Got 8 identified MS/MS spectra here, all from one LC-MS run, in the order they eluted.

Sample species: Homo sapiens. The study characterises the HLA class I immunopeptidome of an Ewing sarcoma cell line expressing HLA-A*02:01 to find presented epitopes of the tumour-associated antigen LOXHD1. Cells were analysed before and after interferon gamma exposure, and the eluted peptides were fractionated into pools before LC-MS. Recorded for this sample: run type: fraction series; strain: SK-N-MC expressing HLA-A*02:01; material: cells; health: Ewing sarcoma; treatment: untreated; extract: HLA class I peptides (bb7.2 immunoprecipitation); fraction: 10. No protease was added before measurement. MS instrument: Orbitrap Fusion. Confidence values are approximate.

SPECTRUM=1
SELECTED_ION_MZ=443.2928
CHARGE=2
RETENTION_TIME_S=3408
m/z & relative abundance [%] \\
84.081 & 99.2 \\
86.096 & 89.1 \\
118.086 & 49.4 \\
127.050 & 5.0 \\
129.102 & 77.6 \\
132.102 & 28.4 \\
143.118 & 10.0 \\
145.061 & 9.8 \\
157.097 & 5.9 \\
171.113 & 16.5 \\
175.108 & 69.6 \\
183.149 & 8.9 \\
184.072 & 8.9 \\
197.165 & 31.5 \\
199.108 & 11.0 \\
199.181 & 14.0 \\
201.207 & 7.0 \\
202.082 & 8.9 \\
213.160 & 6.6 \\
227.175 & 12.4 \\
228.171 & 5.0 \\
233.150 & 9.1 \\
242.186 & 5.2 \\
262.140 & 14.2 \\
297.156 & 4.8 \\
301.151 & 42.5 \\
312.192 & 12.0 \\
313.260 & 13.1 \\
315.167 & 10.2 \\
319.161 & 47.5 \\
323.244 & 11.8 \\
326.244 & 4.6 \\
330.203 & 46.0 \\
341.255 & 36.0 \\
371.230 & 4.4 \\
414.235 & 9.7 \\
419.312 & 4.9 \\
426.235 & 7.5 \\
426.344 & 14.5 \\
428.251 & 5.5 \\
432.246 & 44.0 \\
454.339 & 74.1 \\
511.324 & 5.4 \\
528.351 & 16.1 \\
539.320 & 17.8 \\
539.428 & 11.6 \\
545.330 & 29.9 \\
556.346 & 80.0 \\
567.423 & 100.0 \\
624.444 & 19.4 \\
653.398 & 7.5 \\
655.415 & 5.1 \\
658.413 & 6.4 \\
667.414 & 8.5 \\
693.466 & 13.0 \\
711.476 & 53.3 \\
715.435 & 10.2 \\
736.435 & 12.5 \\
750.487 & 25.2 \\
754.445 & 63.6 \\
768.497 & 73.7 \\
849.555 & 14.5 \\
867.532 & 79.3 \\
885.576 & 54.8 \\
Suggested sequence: KVIIIGSGV
How sure: 0.99
Elemental formula: C41H76N10O11 | Precursor error: +1.7 ppm | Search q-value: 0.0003 | Source protein: Lysine-specific histone demethylase 1A (KDM1A, O60341)
Ions assigned:
118.09  y1
175.11  y2
262.14  y3
319.16  y4
432.25  y5
545.33  y6
658.41  y7
228.17  b2
341.26  b3
454.34  b4
567.42  b5
624.44  b6
711.48  b7
768.50  b8
157.10  y2-H2O
301.15  y4-H2O
414.24  y5-H2O
323.24  b3-H2O
693.47  b7-H2O
750.49  b8-H2O
313.26  a3
426.34  a4
539.43  a5
885.58  p
127.05  GS-H2O internal
143.12  IG-CO internal
145.06  GS internal
171.11  IG internal
184.07  GSG-H2O internal
199.18  II-CO internal
202.08  GSG internal
213.16  VI internal
227.18  II internal
315.17  IGSG internal
326.24  VII internal
371.23  IIGS internal
84.08  imm(K-NH3)
86.10  imm(L/I)

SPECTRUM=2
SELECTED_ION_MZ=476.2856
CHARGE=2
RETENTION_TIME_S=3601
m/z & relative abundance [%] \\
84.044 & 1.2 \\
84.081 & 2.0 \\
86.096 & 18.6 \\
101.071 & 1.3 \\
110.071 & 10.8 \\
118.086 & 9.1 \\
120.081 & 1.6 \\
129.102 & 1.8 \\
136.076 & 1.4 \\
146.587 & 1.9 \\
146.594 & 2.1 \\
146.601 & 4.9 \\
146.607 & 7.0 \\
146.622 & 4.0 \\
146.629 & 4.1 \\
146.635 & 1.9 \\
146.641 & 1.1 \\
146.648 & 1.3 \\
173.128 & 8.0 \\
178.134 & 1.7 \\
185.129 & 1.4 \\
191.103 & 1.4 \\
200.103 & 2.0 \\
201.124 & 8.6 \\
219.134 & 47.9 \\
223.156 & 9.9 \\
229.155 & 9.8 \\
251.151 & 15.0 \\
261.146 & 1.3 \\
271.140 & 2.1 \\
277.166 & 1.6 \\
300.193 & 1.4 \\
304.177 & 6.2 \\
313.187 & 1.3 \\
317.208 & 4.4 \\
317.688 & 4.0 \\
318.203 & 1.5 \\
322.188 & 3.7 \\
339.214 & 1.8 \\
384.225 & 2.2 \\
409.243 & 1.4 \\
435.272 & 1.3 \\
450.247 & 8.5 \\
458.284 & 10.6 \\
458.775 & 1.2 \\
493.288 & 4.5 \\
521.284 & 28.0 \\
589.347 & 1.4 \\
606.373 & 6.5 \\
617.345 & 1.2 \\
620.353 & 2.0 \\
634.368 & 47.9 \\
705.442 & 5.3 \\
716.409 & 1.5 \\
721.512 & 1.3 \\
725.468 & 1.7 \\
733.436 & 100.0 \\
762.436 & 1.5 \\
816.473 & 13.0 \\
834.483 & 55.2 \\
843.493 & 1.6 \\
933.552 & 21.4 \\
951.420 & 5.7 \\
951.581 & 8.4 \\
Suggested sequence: HLAQALVTV
How sure: 0.99
Elemental formula: C43H74N12O12 | Precursor error: +1.8 ppm | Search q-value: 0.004 | Source protein: Zinc finger protein 638 (ZNF638, Q14966)
Ions assigned:
118.09  y1
219.13  y2
318.20  y3
251.15  b2
322.19  b3
450.25  b4
521.28  b5
261.15  b5++
634.37  b6
317.69  b6++
733.44  b7
834.48  b8
201.12  y2-H2O
300.19  y3-H2O
304.18  b3-H2O
617.35  b6-NH3
716.41  b7-NH3
816.47  b8-H2O
223.16  a2
493.29  a5
606.37  a6
705.44  a7
185.13  LA internal
200.10  AQ internal
271.14  AQA internal
313.19  LAQ internal
384.23  LAQA internal
84.04  imm(Q-NH3)
86.10  imm(L/I)
101.07  imm(Q)
110.07  imm(H)

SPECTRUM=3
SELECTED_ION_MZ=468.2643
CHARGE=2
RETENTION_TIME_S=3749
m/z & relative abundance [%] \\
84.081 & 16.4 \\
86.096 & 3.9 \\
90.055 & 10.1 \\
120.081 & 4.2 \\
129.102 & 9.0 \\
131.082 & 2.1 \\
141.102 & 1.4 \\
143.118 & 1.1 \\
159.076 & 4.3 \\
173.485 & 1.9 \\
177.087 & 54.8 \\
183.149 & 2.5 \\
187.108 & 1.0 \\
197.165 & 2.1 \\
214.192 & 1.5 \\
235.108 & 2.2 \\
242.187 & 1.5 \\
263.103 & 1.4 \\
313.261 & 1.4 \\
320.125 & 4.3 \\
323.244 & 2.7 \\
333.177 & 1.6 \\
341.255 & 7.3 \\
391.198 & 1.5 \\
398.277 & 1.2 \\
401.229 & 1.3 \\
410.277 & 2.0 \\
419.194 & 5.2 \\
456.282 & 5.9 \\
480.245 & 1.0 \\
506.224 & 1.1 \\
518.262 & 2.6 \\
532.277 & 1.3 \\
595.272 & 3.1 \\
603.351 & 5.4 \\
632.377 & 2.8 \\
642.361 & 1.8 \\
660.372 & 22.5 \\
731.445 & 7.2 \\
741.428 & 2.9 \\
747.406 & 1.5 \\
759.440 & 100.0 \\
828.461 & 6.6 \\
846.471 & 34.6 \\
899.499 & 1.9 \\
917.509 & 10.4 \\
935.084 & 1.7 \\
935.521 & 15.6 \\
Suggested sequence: KLVDFGVSA
How sure: 0.99
Elemental formula: C43H70N10O13 | Precursor error: +1.8 ppm | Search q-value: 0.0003
Ions assigned:
90.06  y1
177.09  y2
333.18  y4
480.25  y5
595.27  y6
242.19  b2
341.26  b3
456.28  b4
603.35  b5
660.37  b6
759.44  b7
846.47  b8
159.08  y2-H2O
323.24  b3-H2O
642.36  b6-H2O
741.43  b7-H2O
828.46  b8-H2O
214.19  a2
313.26  a3
632.38  a6
731.45  a7
935.52  p
187.11  VS internal
235.11  DF-CO internal
263.10  DF internal
320.13  DFG internal
391.20  FGVS internal
419.19  VDFG internal
84.08  imm(K-NH3)
86.10  imm(L/I)
120.08  imm(F)

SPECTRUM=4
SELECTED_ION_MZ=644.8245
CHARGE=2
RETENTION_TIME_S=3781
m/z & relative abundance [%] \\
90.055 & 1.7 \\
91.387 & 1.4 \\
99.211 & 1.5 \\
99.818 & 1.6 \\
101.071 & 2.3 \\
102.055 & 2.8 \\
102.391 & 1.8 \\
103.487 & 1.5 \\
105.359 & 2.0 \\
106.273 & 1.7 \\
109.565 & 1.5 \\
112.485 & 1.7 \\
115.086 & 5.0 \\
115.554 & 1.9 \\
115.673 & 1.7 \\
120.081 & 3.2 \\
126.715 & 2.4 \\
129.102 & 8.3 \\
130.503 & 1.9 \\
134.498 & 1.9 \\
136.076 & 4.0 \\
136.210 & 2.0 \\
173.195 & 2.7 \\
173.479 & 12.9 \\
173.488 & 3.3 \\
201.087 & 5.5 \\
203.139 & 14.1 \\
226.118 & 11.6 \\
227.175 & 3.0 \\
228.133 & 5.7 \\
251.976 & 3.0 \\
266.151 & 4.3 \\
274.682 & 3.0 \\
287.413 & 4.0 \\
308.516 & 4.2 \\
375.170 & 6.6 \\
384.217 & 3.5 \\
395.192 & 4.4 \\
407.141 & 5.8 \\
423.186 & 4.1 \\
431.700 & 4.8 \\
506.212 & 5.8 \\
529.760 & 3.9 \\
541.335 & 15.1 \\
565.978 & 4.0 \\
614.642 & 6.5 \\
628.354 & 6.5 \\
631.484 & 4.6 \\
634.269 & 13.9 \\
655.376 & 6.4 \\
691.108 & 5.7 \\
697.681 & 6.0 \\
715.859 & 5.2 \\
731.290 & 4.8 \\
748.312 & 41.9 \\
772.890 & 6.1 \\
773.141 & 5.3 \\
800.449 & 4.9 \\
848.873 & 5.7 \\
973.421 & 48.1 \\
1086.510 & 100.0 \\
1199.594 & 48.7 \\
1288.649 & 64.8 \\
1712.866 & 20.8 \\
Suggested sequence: VQM[+15.9949]MQNPQILA
How sure: 0.98
Elemental formula: C54H93N15O17S2 | Precursor error: +2.3 ppm | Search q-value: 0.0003 | Source protein: Nucleosome assembly protein 1-like 1 (NAP1L1, P55209)
Ions assigned:
90.06  y1
203.14  y2
541.34  y5
655.38  y6
228.13  b2
375.17  b3
506.21  b4
634.27  b5
748.31  b6
973.42  b8
1086.51  b9
1199.59  b10
731.29  b6-NH3
226.12  PQ internal
227.18  IL internal
407.14  QM[+15.9949]M internal
101.07  imm(Q)

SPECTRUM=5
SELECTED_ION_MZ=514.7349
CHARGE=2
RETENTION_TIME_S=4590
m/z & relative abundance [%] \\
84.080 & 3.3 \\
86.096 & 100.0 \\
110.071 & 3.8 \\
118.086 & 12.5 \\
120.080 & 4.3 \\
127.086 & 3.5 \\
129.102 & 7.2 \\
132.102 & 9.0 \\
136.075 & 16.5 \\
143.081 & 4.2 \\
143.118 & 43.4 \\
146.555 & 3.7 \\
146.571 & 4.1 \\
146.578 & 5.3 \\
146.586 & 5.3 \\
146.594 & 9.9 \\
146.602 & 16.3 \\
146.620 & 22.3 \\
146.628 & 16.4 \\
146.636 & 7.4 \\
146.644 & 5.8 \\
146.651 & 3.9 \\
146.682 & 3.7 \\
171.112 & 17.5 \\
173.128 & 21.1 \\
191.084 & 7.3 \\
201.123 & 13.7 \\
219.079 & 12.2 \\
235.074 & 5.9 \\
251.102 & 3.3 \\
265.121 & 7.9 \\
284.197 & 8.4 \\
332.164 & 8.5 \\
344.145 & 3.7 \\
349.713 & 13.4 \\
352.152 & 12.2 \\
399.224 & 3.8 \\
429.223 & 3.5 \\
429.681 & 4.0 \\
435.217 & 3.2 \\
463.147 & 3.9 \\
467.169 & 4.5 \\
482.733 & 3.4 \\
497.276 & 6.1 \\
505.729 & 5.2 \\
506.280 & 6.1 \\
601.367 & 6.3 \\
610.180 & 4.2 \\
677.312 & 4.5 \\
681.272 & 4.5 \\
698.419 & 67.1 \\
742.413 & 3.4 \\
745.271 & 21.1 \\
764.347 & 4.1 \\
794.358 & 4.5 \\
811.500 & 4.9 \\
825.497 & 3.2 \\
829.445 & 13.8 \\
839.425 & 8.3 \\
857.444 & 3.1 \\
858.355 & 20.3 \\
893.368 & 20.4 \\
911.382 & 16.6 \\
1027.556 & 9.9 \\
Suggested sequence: GLIDDYSM[+15.9949]V
How sure: 0.99
Elemental formula: C44H69N9O17S | Precursor error: +2.0 ppm | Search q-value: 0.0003 | Source protein: GPN-loop GTPase 3 (GPN3, Q9UHW5)
Ions assigned:
118.09  y1
265.12  y2
352.15  y3
745.27  y6
858.36  y7
171.11  b2
284.20  b3
399.22  b4
677.31  b6
764.35  b7
911.38  b8
201.12  y2-CH4SO
681.27  y6-CH4SO
794.36  y7-CH4SO
893.37  b8-H2O
143.12  a2
482.73  p-CH4SO++
505.73  p-H2O++
235.07  SM[+15.9949] internal
251.10  YS internal
344.15  IDD internal
86.10  imm(L/I)
136.08  imm(Y)
Looks chimeric with: SMIPALREL, 2+, precursor 515.29. Ions: y1 132.10, b2 219.08, b3 332.16, y5 601.37, y6 698.42, y7 811.50

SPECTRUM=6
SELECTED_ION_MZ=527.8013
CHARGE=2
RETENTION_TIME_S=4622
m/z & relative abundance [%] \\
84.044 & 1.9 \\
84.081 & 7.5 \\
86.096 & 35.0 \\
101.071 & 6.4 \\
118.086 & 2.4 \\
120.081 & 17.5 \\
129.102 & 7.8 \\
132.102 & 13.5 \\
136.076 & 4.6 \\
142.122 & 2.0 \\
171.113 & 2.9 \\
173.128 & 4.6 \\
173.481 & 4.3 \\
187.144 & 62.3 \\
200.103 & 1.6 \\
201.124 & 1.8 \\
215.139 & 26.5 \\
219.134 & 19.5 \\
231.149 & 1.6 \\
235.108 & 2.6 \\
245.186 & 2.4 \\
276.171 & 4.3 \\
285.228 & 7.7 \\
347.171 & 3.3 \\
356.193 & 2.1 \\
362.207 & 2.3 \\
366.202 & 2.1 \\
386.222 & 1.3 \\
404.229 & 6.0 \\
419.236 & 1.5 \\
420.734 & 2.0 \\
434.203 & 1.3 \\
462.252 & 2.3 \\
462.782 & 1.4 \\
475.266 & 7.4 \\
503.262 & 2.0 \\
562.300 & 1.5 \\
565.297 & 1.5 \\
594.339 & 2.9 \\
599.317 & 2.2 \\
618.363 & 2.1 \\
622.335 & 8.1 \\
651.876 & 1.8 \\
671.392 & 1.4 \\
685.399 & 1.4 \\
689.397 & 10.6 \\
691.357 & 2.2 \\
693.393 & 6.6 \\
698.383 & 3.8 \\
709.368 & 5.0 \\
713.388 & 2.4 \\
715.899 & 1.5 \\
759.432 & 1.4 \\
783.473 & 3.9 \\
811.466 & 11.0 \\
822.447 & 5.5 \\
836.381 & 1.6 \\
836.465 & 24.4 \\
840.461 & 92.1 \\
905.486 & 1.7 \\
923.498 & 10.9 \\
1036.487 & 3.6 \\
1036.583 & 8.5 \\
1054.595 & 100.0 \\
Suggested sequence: TIFKQAFSL
How sure: 0.99
Elemental formula: C51H79N11O13 | Precursor error: +2.1 ppm | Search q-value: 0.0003 | Source protein: Large ribosomal subunit protein mL48 (MRPL48, Q96GC5)
Ions assigned:
132.10  y1
219.13  y2
366.20  y3
565.30  y5
693.39  y6
840.46  y7
420.73  y7++
215.14  b2
362.21  b3
618.36  b5
689.40  b6
836.47  b7
923.50  b8
462.25  b8++
201.12  y2-H2O
822.45  y7-H2O
671.39  b6-H2O
905.49  b8-H2O
187.14  a2
1054.60  p
200.10  QA internal
235.11  FS internal
276.17  FK internal
347.17  QAF internal
404.23  FKQ internal
434.20  QAFS internal
475.27  FKQA internal
84.04  imm(Q-NH3)
84.08  imm(K-NH3)
86.10  imm(L/I)
101.07  imm(Q)
120.08  imm(F)

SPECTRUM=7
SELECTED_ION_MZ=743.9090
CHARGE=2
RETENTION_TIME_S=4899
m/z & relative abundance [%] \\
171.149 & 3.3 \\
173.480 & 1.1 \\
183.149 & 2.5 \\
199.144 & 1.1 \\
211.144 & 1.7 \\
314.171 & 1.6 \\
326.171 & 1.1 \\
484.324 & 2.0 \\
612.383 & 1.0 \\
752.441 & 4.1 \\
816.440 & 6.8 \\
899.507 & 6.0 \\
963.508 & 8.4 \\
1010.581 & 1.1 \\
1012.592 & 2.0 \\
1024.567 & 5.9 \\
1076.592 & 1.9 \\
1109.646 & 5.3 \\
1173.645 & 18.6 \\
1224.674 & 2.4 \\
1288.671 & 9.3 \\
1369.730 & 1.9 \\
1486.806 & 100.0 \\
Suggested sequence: VVDPLFGM[+15.9949]QPIRV
How sure: 0.99
Elemental formula: C68H111N17O18S | Precursor error: +1.4 ppm | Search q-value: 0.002 | Source protein: Asparagine synthetase [glutamine-hydrolyzing] (ASNS, P08243)
Ions assigned:
484.32  y4
612.38  y5
816.44  y7
963.51  y8
1076.59  y9
1173.65  y10
1288.67  y11
199.14  b2
314.17  b3
1369.73  b12
752.44  y7-CH4SO
899.51  y8-CH4SO
1012.59  y9-CH4SO
1109.65  y10-CH4SO
1224.67  y11-CH4SO
171.15  a2
1486.81  p
326.17  DPL internal

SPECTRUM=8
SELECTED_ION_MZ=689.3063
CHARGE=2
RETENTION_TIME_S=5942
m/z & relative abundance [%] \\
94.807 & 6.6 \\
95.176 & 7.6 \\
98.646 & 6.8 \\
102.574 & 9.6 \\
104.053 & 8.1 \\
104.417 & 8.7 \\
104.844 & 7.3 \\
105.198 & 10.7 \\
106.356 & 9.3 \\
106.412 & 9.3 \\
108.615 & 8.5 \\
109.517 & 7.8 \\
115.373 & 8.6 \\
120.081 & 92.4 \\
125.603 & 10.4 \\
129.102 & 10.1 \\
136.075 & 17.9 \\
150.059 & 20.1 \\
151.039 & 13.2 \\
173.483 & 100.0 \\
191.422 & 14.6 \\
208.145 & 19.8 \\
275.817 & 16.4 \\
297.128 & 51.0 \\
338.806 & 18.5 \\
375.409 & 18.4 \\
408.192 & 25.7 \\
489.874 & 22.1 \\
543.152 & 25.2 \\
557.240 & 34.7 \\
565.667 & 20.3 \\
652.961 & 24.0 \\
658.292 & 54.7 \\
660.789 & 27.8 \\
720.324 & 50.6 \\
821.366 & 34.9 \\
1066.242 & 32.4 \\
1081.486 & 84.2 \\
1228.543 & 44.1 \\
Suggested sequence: FLDTNETPYFM
How sure: 0.90
Elemental formula: C64H88N12O20S | Precursor error: +1.6 ppm | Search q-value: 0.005 | Source protein: X-ray repair cross-complementing protein 5 (XRCC5, P13010)
Ions assigned:
150.06  y1
297.13  y2
557.24  y4
658.29  y5
720.32  b6
821.37  b7
1081.49  b9
1228.54  b10
408.19  PYF internal
104.05  imm(M)
120.08  imm(F)
136.08  imm(Y)